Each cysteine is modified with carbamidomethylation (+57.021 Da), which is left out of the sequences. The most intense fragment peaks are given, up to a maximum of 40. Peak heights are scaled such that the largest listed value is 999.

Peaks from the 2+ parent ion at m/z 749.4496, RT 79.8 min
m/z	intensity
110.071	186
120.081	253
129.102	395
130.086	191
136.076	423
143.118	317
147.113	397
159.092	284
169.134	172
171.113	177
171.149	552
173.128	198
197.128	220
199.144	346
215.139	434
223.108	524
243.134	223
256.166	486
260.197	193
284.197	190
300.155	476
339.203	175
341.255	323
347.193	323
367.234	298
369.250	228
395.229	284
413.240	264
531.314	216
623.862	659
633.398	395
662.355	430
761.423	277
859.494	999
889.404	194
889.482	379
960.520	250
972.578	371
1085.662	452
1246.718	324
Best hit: EIGILLPEPYLLK
Probability: 0.99
Elemental formula: C73H120N14O19
Theoretical neutral mass: 1496.8854 Da
Matched intensity: 42%
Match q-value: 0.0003
Stretches of unproven order: E1-I2, P7-E8, P9-L11
Peak assignments: y1 at 147.113 | y2 at 260.197 | y5 at 633.398 | y7 at 859.494 | y8 at 972.578 | y9 at 1085.662 | b2 at 243.134 | b3 at 300.155 | b4 at 413.240 | y1-H2O at 129.102 | y1-NH3 at 130.086 | b4-H2O at 395.229 | a2 at 215.139 | int(IGI) at 284.197 | imm(Y) at 136.076
Probably co-isolated: VVGIIGELTSTNTAQVMAIAEK, charge 3, m/z 749.08; its peaks: b2 at 199.144 | b3 at 256.166 | y3 at 347.193 | b4 at 369.250 | y5 at 531.314 | y6 at 662.355 | y7 at 761.423 | y8 at 889.482 | y9 at 960.520

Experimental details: Organisms in this study: Sulfurospirillum multivorans and Sulfurospirillum cavolei NBRC 109482. Experimental condition: material: cells; extract: crude extract, short SDS gel cleanup. The protein sample was treated with trypsin for digestion. The instrument in this experiment was Orbitrap Fusion; ions were fragmented by HCD.